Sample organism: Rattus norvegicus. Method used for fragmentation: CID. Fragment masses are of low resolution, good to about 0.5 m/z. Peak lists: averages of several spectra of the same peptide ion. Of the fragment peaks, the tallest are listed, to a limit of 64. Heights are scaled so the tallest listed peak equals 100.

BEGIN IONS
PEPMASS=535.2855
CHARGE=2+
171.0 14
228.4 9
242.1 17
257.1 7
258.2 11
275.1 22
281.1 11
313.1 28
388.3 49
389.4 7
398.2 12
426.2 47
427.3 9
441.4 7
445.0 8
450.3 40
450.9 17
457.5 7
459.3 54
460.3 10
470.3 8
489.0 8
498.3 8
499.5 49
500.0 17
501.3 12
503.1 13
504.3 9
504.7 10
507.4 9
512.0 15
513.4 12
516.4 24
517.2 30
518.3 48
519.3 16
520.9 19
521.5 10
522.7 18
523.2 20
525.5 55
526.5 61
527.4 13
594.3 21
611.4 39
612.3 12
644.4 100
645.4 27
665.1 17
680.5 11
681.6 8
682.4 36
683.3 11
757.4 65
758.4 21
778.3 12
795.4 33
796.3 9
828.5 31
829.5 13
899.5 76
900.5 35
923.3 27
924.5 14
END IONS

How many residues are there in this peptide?
The peptide has 12 residues.

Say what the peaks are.
275.1 y3
459.3 y5
516.4 y6
644.4 y7
899.5 y10
450.3 y10^2+
426.2 b5
611.4 b7
795.4 b9
257.1 y3-H2O
258.2 y3-NH3
498.3 y6-H2O
594.3 b7-NH3
398.2 a5
526.5 prec-H2O^2+
427.3 b5 isotope
460.3 y5 isotope
612.3 b7 isotope
645.4 y7 isotope
796.3 b9 isotope
900.5 y10 isotope

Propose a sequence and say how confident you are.
GLPGTQGSPGAK (prob. 98%)

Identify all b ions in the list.
b5, b7 and b9.